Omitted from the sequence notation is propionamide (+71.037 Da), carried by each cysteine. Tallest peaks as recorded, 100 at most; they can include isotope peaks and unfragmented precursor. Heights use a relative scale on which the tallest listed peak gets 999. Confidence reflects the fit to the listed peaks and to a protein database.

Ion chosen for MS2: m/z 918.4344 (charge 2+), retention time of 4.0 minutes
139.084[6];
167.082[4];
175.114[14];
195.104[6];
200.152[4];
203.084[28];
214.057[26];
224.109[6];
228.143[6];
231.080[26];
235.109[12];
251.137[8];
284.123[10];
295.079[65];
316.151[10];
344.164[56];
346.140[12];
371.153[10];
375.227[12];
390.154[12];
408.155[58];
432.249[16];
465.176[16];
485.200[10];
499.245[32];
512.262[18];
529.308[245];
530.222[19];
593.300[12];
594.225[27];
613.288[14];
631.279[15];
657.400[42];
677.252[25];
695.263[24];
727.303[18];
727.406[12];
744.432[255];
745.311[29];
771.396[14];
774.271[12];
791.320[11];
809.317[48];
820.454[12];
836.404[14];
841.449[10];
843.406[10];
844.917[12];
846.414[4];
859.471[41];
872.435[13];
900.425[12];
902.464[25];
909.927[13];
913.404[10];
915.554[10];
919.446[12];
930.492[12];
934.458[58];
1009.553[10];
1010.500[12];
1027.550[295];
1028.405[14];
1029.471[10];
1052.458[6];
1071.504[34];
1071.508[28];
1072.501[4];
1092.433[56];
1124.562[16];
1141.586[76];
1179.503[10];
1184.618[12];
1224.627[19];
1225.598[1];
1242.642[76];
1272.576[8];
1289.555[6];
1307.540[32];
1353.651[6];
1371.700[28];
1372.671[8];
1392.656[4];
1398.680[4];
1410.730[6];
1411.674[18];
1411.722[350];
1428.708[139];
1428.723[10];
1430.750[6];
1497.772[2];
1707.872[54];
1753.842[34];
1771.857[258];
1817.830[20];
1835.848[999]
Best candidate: M[Oxidation]M[Oxidation]LGETNPADSKPGSIR, 0.99
Formula: C74H126N22O28S2; Theoretical neutral mass: 1834.8553 Da; Precursor error: -0.6 ppm; Cleavages seen: 14 of 16; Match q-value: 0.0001; Protein's organism: Dicentrarchus labrax; Order taken from the database: S15-R17
Peak annotations: 231.080: b2-CH4SO | 284.123: int. PAD | 295.079: b2 | 344.164: b3-CH4SO | 371.153: int. PADS | 375.227: y3 | 390.154: b3-H2O | 408.155: b3 | 432.249: y4 | 465.176: b4 | 529.308: y5 | 530.222: b5-CH4SO | 594.225: b5 | 657.400: y6 | 677.252: b6-H2O | 695.263: b6 | 727.406: y7-NH3 | 744.432: y7 | 745.311: b7-CH4SO | 771.396: y15²⁺ | 791.320: b7-H2O | 809.317: b7 | 836.404: y16-NH3²⁺ | 841.449: y8-H2O | 844.917: y16²⁺ | 859.471: y8 | 909.927: p-NH3²⁺ | 913.404: b9-CH4SO | 930.492: y9 | 1009.553: y10-H2O | 1027.550: y10 | 1092.433: b10 | 1124.562: y11-NH3 | 1141.586: y11 | 1224.627: y12-H2O | 1225.598: y12-NH3 | 1242.642: y12 | 1289.555: b12-H2O | 1307.540: b12 | 1353.651: y13-H2O | 1371.700: y13 | 1411.674: y14-NH3 | 1428.708: y14 | 1835.848: p

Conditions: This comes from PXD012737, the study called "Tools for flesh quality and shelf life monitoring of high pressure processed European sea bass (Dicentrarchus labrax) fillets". Sample from Dicentrarchus labrax. Myofibrillar (Tris/DTT/SDS) or sarcoplasmic (Tris) muscle extracts, acrylamide alkylation, short-GeLC in-gel trypsin digestion, C18 cleanup; nanoLC ChromXP C18 45 min gradient, TripleTOF 5600, IDA library of pooled mixture then SWATH per pool. The sample: run type: pooled QC. For digestion, trypsin was used. Source instrument: TripleTOF 5600.